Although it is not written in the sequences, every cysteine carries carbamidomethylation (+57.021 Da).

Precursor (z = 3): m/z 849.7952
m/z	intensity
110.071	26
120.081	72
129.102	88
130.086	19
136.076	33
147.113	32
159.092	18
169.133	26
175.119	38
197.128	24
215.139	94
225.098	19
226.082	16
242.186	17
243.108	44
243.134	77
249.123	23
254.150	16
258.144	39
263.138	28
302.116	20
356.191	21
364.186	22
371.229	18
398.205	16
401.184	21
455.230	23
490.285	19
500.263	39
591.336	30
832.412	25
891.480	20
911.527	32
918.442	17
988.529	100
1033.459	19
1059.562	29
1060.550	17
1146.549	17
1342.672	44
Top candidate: IETGVLKPGM[+15.9949]VVTFAPSNVTTE[+14.0157]VK (very low, 35%)
Assignments: y9 at 988.529, a2 at 215.139, y1-H2O at 129.102, b2 at 243.134, imm(F) at 120.081, int TGV at 258.144, y1 at 147.113, y5 at 591.336, y10 at 1059.562, int TF at 249.123, int PGM[+15.9949]V at 401.184, y8 at 891.480, int PGM[+15.9949] at 302.116, y1-NH3 at 130.086, y4 at 490.285, b7++ at 371.229, int LK at 242.186, int PSNV at 398.205

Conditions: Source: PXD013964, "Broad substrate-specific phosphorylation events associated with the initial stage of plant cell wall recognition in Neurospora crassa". The origin of the sample is Neurospora crassa. Experimental condition: strain: FGSC 2489; genotype: wild type; medium: Vogel's salts, pre-grown on 2% sucrose; treatment: glucomannodextrins; dose: 2 mM; time: 2 minute. Protease used: trypsin. The mass spectrometer used for acquisition was Q Exactive.